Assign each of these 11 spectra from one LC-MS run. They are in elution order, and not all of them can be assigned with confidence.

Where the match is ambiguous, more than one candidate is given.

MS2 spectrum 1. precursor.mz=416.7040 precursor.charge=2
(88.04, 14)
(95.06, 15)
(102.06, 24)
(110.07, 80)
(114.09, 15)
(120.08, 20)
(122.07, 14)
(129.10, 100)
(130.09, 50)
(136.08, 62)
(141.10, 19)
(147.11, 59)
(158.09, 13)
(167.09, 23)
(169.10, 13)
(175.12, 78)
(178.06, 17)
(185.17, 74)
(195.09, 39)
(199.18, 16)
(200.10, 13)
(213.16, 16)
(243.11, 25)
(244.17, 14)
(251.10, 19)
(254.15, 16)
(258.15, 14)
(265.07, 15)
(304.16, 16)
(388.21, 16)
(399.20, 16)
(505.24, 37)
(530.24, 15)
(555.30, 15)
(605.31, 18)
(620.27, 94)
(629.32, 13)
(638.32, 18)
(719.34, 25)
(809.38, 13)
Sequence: no confident match

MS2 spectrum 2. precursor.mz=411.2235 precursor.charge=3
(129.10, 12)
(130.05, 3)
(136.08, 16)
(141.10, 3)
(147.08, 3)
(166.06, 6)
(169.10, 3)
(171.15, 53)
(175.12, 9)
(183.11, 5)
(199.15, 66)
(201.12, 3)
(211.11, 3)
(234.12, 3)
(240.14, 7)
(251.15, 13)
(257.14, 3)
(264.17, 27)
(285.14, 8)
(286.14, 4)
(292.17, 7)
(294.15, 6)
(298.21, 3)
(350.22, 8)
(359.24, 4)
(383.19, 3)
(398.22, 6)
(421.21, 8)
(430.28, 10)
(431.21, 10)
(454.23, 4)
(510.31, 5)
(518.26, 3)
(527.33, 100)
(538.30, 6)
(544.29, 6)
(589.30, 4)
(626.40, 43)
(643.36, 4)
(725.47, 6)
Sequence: YKEPAVIHFQ (confidence 0.99)
Matched intensity: 22%
Specificity: one end was not made by the enzyme
Fragment assignments: 130.05 is y1-NH3, 136.08 is Y immonium, 147.08 is y1, 211.11 is b3++, 264.17 is a2, 292.17 is b2, 294.15 is y2, 350.22 is VIH internal, 398.22 is IHF internal, 421.21 is b3, 431.21 is y3, 544.29 is y4, 589.30 is b5, 643.36 is y5

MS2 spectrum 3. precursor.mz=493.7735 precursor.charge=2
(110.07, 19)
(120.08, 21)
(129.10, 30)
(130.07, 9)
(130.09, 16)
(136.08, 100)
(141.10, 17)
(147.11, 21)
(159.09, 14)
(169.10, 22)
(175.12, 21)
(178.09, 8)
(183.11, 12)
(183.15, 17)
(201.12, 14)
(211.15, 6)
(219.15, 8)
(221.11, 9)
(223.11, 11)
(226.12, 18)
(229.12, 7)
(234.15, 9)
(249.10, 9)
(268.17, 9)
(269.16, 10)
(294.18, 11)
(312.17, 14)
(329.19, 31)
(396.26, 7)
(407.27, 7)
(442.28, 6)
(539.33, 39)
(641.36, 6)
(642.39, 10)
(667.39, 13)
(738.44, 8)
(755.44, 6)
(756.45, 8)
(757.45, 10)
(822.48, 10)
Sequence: YSNTLLFK selected as M+1 (confidence 0.70)
Fragment assignments: 120.08 is F immonium, 129.10 is y1-H2O, 130.09 is y1-NH3, 136.08 is Y immonium, 147.11 is y1, 223.11 is a2, 294.18 is y2, 407.27 is y3, 822.48 is y7

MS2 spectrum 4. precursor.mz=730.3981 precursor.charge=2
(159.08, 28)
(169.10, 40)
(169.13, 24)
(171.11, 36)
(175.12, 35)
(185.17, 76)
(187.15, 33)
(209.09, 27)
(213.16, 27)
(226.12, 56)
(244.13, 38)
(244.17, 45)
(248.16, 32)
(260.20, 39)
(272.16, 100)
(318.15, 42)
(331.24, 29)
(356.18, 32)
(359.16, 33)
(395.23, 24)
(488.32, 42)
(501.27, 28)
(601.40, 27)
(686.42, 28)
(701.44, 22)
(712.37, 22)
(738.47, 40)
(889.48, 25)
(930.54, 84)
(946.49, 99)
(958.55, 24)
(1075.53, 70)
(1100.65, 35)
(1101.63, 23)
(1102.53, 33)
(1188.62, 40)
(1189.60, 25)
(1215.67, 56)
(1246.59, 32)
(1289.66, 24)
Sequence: DKDGITQLQEALK selected as M+1 (confidence 0.75)
Fragment assignments: 226.12 is b2-H2O, 244.13 is b2, 260.20 is y2, 272.16 is GIT internal, 331.24 is y3, 359.16 is b3, 930.54 is y8, 1100.65 is y10, 1215.67 is y11

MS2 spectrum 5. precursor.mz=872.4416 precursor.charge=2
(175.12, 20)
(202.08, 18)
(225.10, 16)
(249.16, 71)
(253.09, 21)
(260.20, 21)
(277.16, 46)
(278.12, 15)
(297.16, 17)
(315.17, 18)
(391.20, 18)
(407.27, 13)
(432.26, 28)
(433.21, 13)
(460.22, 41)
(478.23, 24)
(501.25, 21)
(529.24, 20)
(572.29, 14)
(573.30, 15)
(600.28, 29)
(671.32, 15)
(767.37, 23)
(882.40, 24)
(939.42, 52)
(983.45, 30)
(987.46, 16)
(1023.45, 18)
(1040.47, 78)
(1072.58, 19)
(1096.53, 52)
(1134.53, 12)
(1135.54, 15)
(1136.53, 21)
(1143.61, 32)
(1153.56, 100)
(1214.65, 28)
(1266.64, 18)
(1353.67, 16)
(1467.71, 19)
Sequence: YLDHAATTNFTTFIK selected as M+1 (confidence 0.90)
Matched intensity: 34%
Fragment assignments: 249.16 is a2, 260.20 is y2, 277.16 is b2, 407.27 is y3, 501.25 is a4, 529.24 is b4, 572.29 is a5, 600.28 is b5, 671.32 is b6, 987.46 is b9, 1072.58 is y9, 1134.53 is b10, 1135.54 is b10 iso1, 1143.61 is y10, 1214.65 is y11

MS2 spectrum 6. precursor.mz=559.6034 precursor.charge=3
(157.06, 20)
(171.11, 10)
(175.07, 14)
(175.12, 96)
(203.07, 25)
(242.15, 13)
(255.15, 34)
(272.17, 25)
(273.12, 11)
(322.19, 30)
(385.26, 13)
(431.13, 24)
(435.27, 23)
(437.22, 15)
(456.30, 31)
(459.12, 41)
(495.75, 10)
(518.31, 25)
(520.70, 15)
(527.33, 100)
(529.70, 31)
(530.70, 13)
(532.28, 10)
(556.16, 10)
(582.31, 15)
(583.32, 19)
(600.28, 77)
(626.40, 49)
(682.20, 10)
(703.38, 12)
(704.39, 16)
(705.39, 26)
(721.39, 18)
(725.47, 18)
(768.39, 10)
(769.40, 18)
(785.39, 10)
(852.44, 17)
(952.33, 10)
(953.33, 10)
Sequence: IQEEEAAQVVAALPR with an iron(III) ion in place of three protons (+52.911 Da); the site is not settled (confidence 0.90)
Fragment assignments: 171.11 is VA internal, 175.12 is y1, 242.15 is b2, 255.15 is y2-NH3, 272.17 is y2, 385.26 is y3, 456.30 is y4, 527.33 is y5, 626.40 is y6, 682.20 is b5, 725.47 is y7, 952.33 is b8, 953.33 is b8 iso1

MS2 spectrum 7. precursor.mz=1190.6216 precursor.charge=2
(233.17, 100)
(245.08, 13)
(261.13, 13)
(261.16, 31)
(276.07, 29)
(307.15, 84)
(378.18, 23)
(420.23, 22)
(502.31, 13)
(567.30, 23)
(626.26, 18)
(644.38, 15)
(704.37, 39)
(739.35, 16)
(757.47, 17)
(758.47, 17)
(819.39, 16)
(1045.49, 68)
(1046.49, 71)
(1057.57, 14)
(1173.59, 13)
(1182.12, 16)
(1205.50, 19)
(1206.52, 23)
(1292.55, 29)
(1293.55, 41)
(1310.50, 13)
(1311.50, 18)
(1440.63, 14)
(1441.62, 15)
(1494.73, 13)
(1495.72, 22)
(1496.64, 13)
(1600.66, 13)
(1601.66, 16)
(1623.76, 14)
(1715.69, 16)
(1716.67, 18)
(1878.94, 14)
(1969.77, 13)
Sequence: KPYIAAIQGSC[Carbamidomethyl]LGGGLETALAC[Carbamidomethyl]K selected as M+2 (confidence 0.60)
Fragment assignments: 307.15 is y2, 378.18 is y3, 502.31 is b4, 644.38 is b6, 757.47 is b7, 758.47 is b7 iso1

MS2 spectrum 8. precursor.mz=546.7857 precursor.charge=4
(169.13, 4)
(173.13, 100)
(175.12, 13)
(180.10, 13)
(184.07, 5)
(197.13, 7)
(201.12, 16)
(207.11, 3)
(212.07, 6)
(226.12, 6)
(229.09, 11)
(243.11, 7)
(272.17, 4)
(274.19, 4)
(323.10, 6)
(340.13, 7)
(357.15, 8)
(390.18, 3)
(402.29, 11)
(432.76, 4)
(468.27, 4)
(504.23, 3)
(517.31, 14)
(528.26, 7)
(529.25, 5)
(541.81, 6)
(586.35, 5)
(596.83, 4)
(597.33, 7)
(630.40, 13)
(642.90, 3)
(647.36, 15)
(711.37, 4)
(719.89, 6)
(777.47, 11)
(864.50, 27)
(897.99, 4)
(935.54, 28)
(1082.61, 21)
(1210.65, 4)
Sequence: LM[Oxidation]EPC[Carbamidomethyl]DHILEIQFPLRR selected as M+1 (confidence 0.25); else LMEPC[Carbamidomethyl]DH[Oxidation]ILEIQFPLRR selected as M+1 (confidence 0.05)
Fragment assignments for the first candidate: 175.12 is y1, 197.13 is b2-CH4SO, 586.35 is y9++, 642.90 is y10++

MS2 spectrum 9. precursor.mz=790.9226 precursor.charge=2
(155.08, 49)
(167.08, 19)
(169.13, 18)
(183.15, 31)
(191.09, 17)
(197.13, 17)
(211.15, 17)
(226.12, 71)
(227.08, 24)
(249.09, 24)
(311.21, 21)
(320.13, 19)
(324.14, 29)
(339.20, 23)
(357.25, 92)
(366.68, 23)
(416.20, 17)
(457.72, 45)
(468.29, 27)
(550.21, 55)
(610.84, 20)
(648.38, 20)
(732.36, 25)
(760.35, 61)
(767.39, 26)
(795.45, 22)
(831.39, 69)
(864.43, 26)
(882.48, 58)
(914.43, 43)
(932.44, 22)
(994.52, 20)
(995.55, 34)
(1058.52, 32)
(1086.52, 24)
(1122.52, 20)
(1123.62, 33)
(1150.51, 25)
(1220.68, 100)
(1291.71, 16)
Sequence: not identified

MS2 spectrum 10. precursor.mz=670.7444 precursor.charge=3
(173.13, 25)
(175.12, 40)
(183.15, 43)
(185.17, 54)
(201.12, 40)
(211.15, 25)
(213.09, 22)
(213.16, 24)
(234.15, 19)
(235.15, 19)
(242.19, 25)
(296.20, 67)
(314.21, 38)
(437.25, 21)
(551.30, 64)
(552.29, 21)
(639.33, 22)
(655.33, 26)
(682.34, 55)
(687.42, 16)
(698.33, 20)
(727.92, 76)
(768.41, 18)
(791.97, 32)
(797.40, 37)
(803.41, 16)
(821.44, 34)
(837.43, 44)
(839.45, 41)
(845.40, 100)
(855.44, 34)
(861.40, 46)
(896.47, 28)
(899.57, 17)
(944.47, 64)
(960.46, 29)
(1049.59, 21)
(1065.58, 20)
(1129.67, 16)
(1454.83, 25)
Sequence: ISLLKPDLTELVRPVTSK selected as M+1 (confidence 0.90)
Matched intensity: 27%
Fragment assignments: 173.13 is a2, 201.12 is b2, 234.15 is y2, 296.20 is b3-H2O, 314.21 is b3, 687.42 is y6, 727.92 is y13++, 791.97 is y14++, 899.57 is y8, 1129.67 is y10, 1454.83 is y13

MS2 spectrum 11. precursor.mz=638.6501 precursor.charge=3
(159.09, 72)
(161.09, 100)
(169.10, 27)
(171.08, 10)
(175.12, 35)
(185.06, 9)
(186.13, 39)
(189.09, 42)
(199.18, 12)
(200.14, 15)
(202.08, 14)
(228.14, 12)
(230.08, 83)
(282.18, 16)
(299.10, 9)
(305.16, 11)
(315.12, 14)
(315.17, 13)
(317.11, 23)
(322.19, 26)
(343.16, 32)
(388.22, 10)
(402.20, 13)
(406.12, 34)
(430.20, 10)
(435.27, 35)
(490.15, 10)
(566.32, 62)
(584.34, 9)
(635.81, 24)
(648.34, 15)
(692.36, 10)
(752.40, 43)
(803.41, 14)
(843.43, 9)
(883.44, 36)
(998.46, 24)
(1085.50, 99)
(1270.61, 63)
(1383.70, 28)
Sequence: TSNNIIK[Carboxymethyl]SDMWMIFR (confidence 0.70)
Fragment assignments: 159.09 is W immonium, 161.09 is a2, 171.08 is b2-H2O, 175.12 is y1, 189.09 is b2, 200.14 is NI-CO internal, 202.08 is SN internal, 228.14 is NI internal, 305.16 is y2-NH3, 322.19 is y2, 435.27 is y3, 566.32 is y4, 752.40 is y5, 883.44 is y6, 998.46 is y7, 1085.50 is y8

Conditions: The specimen is from Bombyx mori. Sample conditions: material: whole animal; time: egg, freshly laid (white); stage: egg. The digestion used trypsin. Instrument and fragmentation method: Orbitrap Exploris 480, HCD.